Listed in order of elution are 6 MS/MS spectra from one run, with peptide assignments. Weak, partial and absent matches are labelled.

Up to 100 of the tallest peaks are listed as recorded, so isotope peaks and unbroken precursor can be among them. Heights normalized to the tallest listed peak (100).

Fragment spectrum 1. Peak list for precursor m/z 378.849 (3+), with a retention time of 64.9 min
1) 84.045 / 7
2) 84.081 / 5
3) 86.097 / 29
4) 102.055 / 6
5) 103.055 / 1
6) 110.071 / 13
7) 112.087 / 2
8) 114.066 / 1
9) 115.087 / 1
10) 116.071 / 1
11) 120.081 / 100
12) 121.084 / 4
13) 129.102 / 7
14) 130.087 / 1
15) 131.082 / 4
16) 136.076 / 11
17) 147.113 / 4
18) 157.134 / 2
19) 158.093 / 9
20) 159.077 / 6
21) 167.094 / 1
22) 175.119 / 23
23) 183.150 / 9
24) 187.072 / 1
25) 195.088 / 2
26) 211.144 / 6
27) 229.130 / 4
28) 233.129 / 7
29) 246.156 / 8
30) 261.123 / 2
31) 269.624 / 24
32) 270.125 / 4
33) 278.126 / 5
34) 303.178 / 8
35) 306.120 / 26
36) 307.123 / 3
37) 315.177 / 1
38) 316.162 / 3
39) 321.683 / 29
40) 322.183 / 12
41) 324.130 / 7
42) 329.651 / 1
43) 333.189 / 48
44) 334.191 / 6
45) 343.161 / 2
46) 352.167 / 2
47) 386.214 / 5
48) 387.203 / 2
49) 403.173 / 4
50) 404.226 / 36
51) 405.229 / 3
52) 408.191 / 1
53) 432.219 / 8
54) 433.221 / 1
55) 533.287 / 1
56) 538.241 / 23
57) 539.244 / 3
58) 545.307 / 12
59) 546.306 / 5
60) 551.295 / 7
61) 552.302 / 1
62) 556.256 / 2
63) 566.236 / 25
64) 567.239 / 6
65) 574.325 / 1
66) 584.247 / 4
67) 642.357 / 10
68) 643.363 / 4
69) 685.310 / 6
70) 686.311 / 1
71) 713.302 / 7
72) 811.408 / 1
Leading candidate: EGHPYFASAR [confident, 99%]
Mods: none
Explained intensity: 63%
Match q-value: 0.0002
From protein: Probable methylcrotonoyl-CoA carboxylase beta chain, mitochondrial (mccc-2, P34385)
Position in protein: 561-570
Species: Caenorhabditis elegans
Peaks accounted for:
ion	m/z
imm. E-H2O	84.05
a1	102.06
imm. H	110.07
imm. R-NH3	112.09
imm. F	120.08
imm. F M+1	121.08
imm. Y	136.08
y1-NH3	158.09
a2	159.08
int. GH-CO	167.09
y1	175.12
b2	187.07
int. GH	195.09
y2-NH3	229.13
int. PY-CO	233.13
y2	246.16
int. PY	261.12
b3-H2O	306.12
b3-H2O M+1	307.12
y3-H2O	315.18
y3-NH3	316.16
b3	324.13
y3	333.19
y3 M+1	334.19
y4-H2O	386.21
y4-NH3	387.20
b4-H2O	403.17
y4	404.23
y4 M+1	405.23
int. PYF	408.19
y5-H2O	533.29
y5	551.30
y5 M+1	552.30
a5	556.26
b5-H2O	566.24
b5-H2O M+1	567.24
b5	584.25
b6-H2O	713.30
y7	811.41

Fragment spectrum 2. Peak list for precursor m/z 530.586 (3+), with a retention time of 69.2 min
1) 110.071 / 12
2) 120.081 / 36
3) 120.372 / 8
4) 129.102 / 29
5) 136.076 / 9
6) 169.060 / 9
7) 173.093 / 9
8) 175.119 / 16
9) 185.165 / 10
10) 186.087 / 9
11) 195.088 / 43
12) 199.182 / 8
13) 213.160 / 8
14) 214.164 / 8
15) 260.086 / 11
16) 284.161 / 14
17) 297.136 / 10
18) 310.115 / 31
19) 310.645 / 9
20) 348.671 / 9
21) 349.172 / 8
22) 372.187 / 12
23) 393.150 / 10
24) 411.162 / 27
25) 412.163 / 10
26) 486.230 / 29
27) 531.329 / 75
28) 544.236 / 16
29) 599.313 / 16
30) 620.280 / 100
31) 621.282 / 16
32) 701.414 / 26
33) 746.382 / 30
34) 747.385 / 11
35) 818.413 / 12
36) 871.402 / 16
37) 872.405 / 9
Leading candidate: GKEDNPMVVPTC(cam)SR [probable, 90%]
Mods: carbamidomethylation on C12
Explained intensity: 27%
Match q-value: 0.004
From protein: Valine--tRNA ligase (glp-4, Q9U1Q4)
Position in protein: 434-447
Species: Caenorhabditis elegans
Peaks accounted for:
ion	m/z
y1	175.12
y5²⁺	310.65
b5	544.24
y5	620.28
y5 M+1	621.28
y7	818.41
b8	871.40
b8 M+1	872.41

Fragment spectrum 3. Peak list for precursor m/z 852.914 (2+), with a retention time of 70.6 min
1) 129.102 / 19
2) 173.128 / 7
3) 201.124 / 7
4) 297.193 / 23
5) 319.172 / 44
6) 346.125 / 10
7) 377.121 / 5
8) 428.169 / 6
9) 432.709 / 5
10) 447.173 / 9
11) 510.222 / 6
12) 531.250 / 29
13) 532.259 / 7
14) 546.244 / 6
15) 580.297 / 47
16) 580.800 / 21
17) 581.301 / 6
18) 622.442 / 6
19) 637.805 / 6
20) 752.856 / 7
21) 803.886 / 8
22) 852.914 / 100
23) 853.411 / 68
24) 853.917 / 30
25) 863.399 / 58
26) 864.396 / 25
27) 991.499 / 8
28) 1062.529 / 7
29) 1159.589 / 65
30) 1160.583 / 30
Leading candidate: VTTEDPAKGFQPDSGR [confident, 99%]
Mods: none
Explained intensity: 91%
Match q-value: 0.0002
From protein: Pyruvate carboxylase 1 (pyc-1, O17732)
Position in protein: 373-388
Species: Caenorhabditis elegans
Peaks accounted for:
ion	m/z
a2	173.13
b2	201.12
int. PAK	297.19
y3	319.17
int. TED	346.13
int. TTED	447.17
y5	531.25
b5	546.24
y11²⁺	580.30
y11²⁺ M+1	580.80
y11²⁺ M+2	581.30
y12²⁺	637.81
y14²⁺	752.86
parent²⁺	852.91
parent²⁺ M+1	853.41
parent²⁺ M+2	853.92
y8	863.40
y8 M+1	864.40
y9	991.50
y10	1062.53
y11	1159.59
y11 M+1	1160.58

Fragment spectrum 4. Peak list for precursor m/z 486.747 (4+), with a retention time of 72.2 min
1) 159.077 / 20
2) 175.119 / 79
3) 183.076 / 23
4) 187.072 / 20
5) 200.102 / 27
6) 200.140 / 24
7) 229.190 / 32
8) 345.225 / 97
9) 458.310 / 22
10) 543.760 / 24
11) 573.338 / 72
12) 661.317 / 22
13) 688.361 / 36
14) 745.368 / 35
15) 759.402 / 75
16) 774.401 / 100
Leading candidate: KKEPQGTDDSVADDIVAR [probable, 90%]
Mods: none
Explained intensity: 63%
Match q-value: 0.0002
From protein: Probable serine--tRNA ligase, cytoplasmic (sars-1, Q18678)
Position in protein: 70-87
Species: Caenorhabditis elegans
Peaks accounted for:
ion	m/z
int. GT	159.08
y1	175.12
int. AD	187.07
y3	345.23
y4	458.31
b10²⁺	543.76
y5	573.34
y6	688.36
y7	759.40

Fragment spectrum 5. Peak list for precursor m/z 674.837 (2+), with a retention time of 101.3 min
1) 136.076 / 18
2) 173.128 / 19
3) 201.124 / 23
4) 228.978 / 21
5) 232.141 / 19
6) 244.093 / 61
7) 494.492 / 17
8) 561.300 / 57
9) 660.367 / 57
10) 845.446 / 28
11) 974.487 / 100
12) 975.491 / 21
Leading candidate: SSSIENAVESIGR [probable, 90%]
Mods: none
Explained intensity: 87%
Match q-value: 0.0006
From protein: Probable isocitrate dehydrogenase [NAD] subunit beta, mitochondrial (idhb-1, Q93353)
Position in protein: 87-99
Species: Caenorhabditis elegans
Peaks accounted for:
ion	m/z
int. SI-CO	173.13
int. SI	201.12
y2	232.14
b3-H2O	244.09
y5	561.30
y6	660.37
y8	845.45
y9	974.49
y9 M+1	975.49

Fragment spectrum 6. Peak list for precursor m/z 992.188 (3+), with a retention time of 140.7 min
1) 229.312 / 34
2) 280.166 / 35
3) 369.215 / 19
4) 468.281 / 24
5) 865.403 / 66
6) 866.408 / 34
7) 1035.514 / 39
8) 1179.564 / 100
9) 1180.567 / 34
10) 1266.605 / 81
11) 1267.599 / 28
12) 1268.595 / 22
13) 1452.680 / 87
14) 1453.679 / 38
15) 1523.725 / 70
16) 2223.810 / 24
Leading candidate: IASTIIAQTVGVPTVAWSGSGITMESIER [possible, 60%]
Peaks accounted for:
ion	m/z
int. PTVA	369.22
b5-H2O	468.28
y7	865.40
y7 M+1	866.41
y9	1035.51
y11	1179.56
y11 M+1	1180.57
y12	1266.61
y12 M+1	1267.60
y12 M+2	1268.60
y13	1452.68
y13 M+1	1453.68
y14	1523.73

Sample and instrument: The sample originates from Caenorhabditis elegans. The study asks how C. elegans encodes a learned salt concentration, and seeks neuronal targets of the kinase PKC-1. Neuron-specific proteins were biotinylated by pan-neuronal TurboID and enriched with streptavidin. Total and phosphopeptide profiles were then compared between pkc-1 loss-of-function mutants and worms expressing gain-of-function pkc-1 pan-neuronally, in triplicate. Experimental condition: material: whole animals, neuronal proteins labelled by TurboID; genotype: pkc-1(nj3) loss of function; pan-neuronal TurboID; time: young adult; extract: streptavidin-enriched proteins, total peptides. The proteins underwent trypsin digestion. Mass spectrometer: Q Exactive HF. Fragmentation method: HCD.